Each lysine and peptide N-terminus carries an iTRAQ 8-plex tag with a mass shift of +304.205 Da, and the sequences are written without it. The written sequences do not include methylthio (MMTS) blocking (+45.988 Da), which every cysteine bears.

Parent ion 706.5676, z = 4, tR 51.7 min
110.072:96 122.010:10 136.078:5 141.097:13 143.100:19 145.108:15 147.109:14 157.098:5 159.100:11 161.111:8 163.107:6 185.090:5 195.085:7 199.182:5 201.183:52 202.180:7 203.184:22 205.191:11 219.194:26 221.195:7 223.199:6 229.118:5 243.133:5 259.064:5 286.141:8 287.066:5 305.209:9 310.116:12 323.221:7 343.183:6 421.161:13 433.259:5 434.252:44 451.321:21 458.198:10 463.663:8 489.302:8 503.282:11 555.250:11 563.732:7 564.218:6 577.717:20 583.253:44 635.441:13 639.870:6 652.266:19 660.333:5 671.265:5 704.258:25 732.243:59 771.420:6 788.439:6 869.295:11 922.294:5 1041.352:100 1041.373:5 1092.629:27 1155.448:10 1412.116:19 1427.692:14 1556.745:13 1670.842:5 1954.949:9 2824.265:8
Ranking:
- ECCHGDLLECADDRADLAK [very high]
Mods: only the fixed ones
Share of listed intensity explained: 59%
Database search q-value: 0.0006
Observed mass: 2822.241 Da
Order not shown by the fragments: C10-D12, R14-D16, L17-A18
Fragment matches:
  1041.352 b6
  110.072 Imm-H
  732.243 b3
  434.252 b1
  583.253 b2
  1092.629 y7
  704.258 a3
  451.321 y1
  577.717 b7(2+)
  1412.116 precursor(2+)
  1427.692 y10
  635.441 y3
  1556.745 y11
  310.116 internal HGD
  869.295 b4
  555.250 a2
  458.198 internal ADDR
  1954.949 y15
  286.141 internal GDL
  489.302 y6(2+)
  463.663 b5(2+)
  243.133 internal LE
  229.118 internal DL

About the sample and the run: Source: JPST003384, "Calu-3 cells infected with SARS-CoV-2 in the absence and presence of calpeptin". The biological material was derived from Homo sapiens. Sample conditions: strain: Calu-3; material: cells. Proteins were cut into peptides with trypsin. The mass spectrometer used for acquisition was TripleTOF 5600.